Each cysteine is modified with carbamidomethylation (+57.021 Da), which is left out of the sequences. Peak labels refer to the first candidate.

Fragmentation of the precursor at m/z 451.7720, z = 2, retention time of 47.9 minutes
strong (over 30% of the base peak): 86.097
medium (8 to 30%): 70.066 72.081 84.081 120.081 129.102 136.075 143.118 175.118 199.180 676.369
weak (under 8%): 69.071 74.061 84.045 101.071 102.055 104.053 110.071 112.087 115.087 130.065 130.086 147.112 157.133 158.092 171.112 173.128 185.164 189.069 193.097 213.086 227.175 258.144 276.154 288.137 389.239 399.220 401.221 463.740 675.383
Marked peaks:
- 72.081: Imm-V
- 84.045: Imm-E-H2O
- 84.081: Imm-K-NH3
- 86.097: Imm-L/I
- 102.055: Imm-E
- 104.053: Imm-M
- 129.102: y1-H2O
- 130.086: y1-NH3
- 143.118: internal IG-CO
- 147.112: y1
- 171.112: internal IG
- 189.069: internal GM
- 199.180: a2
- 227.175: b2
- 258.144: y2-H2O
- 276.154: y2
- 288.137: internal GMV
- 389.239: y3
- 401.221: internal IGMV
- 676.369: y6
Sequences that fit: {"LIGMVLEK": "99%"}
PTMs: none; Monoisotopic mass: 901.5307 Da; Bond coverage: 4 of 7; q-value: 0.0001; Neutral mass: 901.529 Da

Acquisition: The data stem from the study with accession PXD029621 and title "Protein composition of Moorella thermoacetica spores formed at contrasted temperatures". The biological source of the sample is Moorella thermoacetica ATCC 39073. Recorded for this sample: strain: ATCC 39073; material: spores; treatment: sporulation at 55 °C; medium: meat liver agar; extract: total spore protein extract. Proteolysis was carried out with trypsin. For these measurements the instrument was Exactive Plus and fragmentation was done by HCD.